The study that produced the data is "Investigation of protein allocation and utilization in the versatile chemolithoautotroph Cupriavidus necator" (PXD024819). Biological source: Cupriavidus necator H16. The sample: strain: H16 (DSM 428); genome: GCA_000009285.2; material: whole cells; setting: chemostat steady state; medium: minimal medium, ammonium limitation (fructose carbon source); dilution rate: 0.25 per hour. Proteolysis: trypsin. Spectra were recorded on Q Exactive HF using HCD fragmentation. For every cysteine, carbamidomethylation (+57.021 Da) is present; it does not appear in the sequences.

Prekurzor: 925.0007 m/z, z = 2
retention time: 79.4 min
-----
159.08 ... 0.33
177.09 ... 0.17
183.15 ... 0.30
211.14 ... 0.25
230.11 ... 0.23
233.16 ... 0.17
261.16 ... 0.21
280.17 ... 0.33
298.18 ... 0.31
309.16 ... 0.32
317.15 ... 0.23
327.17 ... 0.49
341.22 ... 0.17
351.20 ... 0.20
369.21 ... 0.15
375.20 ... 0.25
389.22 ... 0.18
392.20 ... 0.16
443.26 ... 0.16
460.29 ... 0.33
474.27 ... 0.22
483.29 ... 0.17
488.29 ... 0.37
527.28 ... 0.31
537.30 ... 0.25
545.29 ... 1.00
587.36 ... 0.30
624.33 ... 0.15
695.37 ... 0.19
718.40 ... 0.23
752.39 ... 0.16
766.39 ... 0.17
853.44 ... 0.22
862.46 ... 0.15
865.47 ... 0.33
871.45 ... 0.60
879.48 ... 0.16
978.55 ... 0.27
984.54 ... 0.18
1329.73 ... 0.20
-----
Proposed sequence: LFAGVVFMLPTQPLSAGT (very likely)
Elemental formula: C87H137N19O23S
Precursor mass error: +0.7 ppm
Intensity explained: 79%
Backbone bonds with an ion: 8 of 17
Observed mass: 1847.987 Da
Cleavage: one end was not made by the enzyme
Peak labels: 159.08 (y2-H2O), 177.09 (y2), 183.15 (internal LP-CO), 211.14 (internal LP), 230.11 (y3-H2O), 233.16 (a2), 261.16 (b2), 280.17 (internal PLS-H2O), 298.18 (internal PLS), 309.16 (internal PTQ-H2O), 317.15 (y4-H2O), 327.17 (internal PTQ), 369.21 (internal PLSA), 375.20 (internal FAGV), 389.22 (b4), 392.20 (internal FML), 460.29 (a5), 488.29 (b5), 527.28 (y6-H2O), 537.30 (internal PTQPL), 545.29 (y6), 587.36 (b6), 624.33 (internal PTQPLS), 853.44 (y9-H2O), 865.47 (b8), 871.45 (y9), 978.55 (b9), 984.54 (y10)